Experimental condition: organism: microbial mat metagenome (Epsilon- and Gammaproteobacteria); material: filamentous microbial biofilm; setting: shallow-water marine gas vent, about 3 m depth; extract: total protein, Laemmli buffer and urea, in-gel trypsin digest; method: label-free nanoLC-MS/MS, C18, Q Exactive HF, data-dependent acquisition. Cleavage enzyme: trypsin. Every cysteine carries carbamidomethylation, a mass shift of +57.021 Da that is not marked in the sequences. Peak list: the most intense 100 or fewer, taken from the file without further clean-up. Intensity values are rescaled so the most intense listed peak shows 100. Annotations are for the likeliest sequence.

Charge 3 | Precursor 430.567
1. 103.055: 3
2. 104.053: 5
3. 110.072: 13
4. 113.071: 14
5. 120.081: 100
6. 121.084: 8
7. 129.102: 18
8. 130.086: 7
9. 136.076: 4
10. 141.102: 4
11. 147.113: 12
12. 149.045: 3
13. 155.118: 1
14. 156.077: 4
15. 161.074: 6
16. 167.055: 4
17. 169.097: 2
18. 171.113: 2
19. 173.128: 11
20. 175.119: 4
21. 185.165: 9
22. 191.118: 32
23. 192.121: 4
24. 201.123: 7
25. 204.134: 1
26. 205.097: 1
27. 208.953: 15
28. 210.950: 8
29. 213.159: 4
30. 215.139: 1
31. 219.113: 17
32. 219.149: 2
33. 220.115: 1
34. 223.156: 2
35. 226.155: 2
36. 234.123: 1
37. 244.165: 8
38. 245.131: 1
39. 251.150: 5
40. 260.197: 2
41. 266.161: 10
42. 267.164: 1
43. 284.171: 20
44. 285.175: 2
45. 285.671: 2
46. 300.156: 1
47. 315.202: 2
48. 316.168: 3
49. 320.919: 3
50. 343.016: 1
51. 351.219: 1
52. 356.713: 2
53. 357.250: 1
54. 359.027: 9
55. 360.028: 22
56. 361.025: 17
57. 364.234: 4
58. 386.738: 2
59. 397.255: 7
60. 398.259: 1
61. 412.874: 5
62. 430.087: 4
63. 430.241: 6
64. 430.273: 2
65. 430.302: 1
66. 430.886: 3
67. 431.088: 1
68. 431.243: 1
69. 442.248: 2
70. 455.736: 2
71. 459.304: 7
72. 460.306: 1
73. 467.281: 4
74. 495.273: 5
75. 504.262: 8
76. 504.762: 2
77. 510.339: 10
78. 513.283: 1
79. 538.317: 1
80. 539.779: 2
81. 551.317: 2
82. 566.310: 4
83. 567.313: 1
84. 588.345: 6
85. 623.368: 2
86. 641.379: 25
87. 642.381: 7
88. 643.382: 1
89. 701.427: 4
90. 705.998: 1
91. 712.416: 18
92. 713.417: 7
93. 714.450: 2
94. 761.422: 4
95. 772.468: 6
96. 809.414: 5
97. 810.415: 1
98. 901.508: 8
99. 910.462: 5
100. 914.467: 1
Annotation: 104.053 = M immonium, 129.102 = y1-H2O, 130.086 = y1-NH3, 147.113 = y1, 161.074 = a2, 285.671 = y5-H2O²⁺, 351.219 = y6²⁺, 386.738 = y7²⁺, 459.304 = y4, 460.306 = y4 13C, 551.317 = y10²⁺, 588.345 = y5, 701.427 = y6, 772.468 = y7, 901.508 = y8
Match: GMTVEALEGVRK [probable, 90%]
Calculated monoisotopic mass: 1288.6809 Da
Cleavages seen: 7 of 11
Order taken from the database: G1-M2, T3-V4, G9-R11